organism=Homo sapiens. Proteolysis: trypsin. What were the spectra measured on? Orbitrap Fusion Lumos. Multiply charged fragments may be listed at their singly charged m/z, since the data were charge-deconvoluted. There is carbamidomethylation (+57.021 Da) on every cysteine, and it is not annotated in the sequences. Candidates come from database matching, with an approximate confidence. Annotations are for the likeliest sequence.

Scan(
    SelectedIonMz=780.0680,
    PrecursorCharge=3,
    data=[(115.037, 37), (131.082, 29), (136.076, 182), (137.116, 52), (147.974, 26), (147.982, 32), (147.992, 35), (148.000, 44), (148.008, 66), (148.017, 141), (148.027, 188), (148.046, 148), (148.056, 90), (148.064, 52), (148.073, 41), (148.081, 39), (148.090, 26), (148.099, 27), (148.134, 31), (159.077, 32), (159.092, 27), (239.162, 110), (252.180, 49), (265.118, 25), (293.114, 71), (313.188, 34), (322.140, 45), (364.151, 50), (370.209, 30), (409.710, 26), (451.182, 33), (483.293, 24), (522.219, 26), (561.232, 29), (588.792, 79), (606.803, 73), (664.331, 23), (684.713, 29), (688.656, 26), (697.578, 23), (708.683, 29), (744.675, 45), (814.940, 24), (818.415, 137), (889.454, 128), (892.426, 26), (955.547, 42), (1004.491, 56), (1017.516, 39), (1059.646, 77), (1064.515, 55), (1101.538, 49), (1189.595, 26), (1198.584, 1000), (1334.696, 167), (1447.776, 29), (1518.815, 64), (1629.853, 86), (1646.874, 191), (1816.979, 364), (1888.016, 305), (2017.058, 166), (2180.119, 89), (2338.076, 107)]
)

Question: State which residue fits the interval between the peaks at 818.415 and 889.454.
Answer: Peak-to-peak difference 71.039; matches alanine (A), residue mass 71.037.

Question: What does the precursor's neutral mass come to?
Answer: Applying (m/z − 1.00728) × 3 yields 2337.182 Da.

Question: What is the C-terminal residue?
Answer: Lysine, symbol K.

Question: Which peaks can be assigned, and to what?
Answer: 252.180 (y2 +PK[Label:13C(6)15N(2)]), 818.415 (y8), 409.710 (y8++), 889.454 (y9 +A), 1101.538 (y11 +PD), 1198.584 (y12 +P), 1447.776 (y14 +LK[Label:13C(6)15N(2)]), 1518.815 (y15 +A), 1646.874 (y16 +Q), 1816.979 (y18 +GI), 1888.016 (y19 +A), 2017.058 (y20 +E), 2180.119 (y21 +Y), 159.077 (b2 +SA), 322.140 (b3 +Y), 451.182 (b4 +E), 522.219 (b5 +A), 137.116 (y1-H2O), 1629.853 (y16-NH3), 814.940 (y16-H2O++), 561.232 (b6-H2O), 131.082 (a2), 265.118 (int YE-CO), 293.114 (int YE), 313.188 (int IQA), 364.151 (int AYE), 370.209 (int AGIQ), 136.076 (Y immonium)

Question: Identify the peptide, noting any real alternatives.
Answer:
* SAYEAGIQALK[Label:13C(6)15N(2)]PPDAPGPDEAPK[Label:13C(6)15N(2)] | almost certain, 99%

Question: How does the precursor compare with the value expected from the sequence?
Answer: Error in ppm: -0.1 (calculated m/z 780.0681).

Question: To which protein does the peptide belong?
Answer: Neurabin-2 (PPP1R9B, Q96SB3), residues 21 to 43.